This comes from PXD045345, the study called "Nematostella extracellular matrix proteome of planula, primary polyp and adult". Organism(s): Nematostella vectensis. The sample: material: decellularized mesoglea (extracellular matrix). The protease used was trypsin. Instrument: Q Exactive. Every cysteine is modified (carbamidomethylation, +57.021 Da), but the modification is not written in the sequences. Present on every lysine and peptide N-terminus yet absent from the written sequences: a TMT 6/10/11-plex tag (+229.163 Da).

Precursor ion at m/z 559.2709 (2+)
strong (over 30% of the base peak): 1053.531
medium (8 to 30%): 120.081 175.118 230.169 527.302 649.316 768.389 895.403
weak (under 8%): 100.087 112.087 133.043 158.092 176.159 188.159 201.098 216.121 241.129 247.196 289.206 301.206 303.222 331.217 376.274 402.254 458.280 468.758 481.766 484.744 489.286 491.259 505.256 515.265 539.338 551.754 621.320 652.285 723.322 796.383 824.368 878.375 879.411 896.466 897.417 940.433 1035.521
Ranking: {"TASCFM[Oxidation]R": "99%"}
Modified residues: oxidation on M6
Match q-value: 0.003
From protein: C-type lectin domain-containing protein (NEMVEDRAFT_v1g66344, A7RGE2)
Stretches of unproven order: none
Assignments:
immonium R-NH3: 112.087
immonium F: 120.081
immonium C(cam): 133.043
y1-NH3+: 158.092
y1+: 175.118
intact tag: 230.169
a1+: 303.222
b1+: 331.217
b2+: 402.254
b3+: 489.286
a4+: 621.320
b4+: 649.316
y5-CH4SO+: 652.285
y6-CH4SO+: 723.322
a5+: 768.389
b5+: 796.383